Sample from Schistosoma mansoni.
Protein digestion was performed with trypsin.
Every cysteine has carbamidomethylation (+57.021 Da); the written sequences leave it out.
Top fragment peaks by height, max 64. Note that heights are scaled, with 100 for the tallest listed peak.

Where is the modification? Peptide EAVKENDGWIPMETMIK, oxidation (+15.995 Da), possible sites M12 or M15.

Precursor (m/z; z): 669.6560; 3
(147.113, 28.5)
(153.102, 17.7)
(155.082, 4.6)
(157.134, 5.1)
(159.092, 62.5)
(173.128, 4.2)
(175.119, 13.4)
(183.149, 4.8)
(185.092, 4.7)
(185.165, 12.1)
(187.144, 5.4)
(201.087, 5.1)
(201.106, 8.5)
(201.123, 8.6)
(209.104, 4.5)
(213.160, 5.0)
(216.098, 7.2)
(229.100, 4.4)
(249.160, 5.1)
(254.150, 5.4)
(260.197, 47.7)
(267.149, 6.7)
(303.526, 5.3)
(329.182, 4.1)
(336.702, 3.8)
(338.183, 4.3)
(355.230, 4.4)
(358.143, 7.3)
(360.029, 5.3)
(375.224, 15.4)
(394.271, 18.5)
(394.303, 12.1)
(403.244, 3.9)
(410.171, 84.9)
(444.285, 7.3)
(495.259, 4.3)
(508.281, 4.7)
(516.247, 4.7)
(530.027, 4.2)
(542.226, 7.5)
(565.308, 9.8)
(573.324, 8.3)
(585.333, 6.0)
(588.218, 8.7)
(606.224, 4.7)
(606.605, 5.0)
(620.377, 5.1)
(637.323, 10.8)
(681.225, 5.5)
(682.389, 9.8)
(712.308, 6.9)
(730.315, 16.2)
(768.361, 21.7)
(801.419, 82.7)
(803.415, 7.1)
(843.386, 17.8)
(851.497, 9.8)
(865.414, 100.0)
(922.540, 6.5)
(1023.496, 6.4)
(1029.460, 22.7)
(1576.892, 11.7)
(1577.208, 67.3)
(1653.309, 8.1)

Site: M15. Peptide: EAVKENDGWIPMETM[+15.9949]IK. M15, not M12, is consistent with y4 at 508.281 and y5 at 637.323.

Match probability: 0.99
Annotation:
- y1, 147.11
- y2, 260.20
- y4, 508.28
- y5, 637.32
- y6, 768.36
- y7, 865.41
- b2, 201.09
- b8, 843.39
- b9, 1029.46
- y4-CH4SO, 444.29
- y5-CH4SO, 573.32
- y7-CH4SO, 801.42
- int PME, 358.14
- int PMETM[+15.9949], 606.22
- imm(W), 159.09